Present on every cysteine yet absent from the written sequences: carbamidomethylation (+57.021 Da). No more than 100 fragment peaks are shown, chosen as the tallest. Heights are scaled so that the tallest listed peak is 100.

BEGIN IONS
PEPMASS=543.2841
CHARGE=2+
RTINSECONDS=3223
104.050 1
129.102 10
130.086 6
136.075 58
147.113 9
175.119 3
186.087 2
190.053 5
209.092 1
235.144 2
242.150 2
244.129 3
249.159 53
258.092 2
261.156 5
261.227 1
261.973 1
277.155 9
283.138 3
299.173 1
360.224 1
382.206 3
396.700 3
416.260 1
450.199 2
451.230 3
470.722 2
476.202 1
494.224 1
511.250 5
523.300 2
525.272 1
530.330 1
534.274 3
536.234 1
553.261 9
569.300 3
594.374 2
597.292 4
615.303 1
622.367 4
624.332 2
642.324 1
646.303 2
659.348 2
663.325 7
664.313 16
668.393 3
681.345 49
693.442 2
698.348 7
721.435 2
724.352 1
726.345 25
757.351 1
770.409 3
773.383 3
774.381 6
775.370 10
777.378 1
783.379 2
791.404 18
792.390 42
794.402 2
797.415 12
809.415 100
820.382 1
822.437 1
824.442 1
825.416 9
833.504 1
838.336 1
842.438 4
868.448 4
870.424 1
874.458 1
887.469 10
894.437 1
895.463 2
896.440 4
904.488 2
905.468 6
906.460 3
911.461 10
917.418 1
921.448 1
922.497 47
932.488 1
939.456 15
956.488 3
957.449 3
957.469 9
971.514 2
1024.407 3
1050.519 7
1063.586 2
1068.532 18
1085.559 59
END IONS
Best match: YLQGIEVNK + a sodium ion in place of a proton (+21.982 Da) (site open) (confidence 0.90)
Neutral mass: 1084.554 Da
Fragment annotation: y1-H2O+ (129.10); y1-NH3+ (130.09); immonium Y (136.08); y1+ (147.11); internal QG (186.09); internal LQ (242.15); y2-NH3+ (244.13); a2+ (249.16); y2+ (261.16); b2+ (277.16); internal LQG (299.17); y3+ (360.22); y7-NH3++ (396.70); internal QGIE(na) (450.20); y4-NH3+ (494.22); y4+ (511.25); precursor-H2O++ (534.27); y5+ (624.33); a6+ (698.35); b6+ (726.35); y7-H2O+ (791.40); y7-NH3+ (792.39); a7+ (797.42); y7+ (809.42); b7+ (825.42); y8-H2O+ (904.49); y8-NH3+ (905.47); a8+ (911.46); b8-H2O+ (921.45); y8+ (922.50); b8+ (939.46); precursor+ (1085.56)

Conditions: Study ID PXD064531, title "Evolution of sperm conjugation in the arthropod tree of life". Conditions of this sample: organism: Cuerna striata; material: spermatostyles (pooled from several males); extract: SDS-PAGE gel slice, in-gel tryptic digest; fraction: gel slice 2. Digest: trypsin. Measured on Orbitrap Fusion Lumos.